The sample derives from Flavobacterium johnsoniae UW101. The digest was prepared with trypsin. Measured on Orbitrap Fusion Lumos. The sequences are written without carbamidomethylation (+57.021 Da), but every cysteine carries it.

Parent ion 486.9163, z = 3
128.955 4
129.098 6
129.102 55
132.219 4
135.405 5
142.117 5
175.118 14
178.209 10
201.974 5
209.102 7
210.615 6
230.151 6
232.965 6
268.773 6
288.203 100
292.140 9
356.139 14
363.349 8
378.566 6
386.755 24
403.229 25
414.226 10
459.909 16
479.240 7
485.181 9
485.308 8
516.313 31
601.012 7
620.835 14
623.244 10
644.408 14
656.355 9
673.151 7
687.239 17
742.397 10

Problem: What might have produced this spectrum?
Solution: M[Oxidation]AHESDKKIDLR - 99%

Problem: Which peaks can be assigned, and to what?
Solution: y1 at 175.12; int AH at 209.10; y2 at 288.20; b3-CH4SO at 292.14; b3 at 356.14; y6^2+ at 386.76; y3 at 403.23; y10^3+ at 414.23; b4 at 485.18; int DKKI at 485.31; y4 at 516.31; y10^2+ at 620.84; b6-CH4SO at 623.24; y5 at 644.41; y11^2+ at 656.36; b6 at 687.24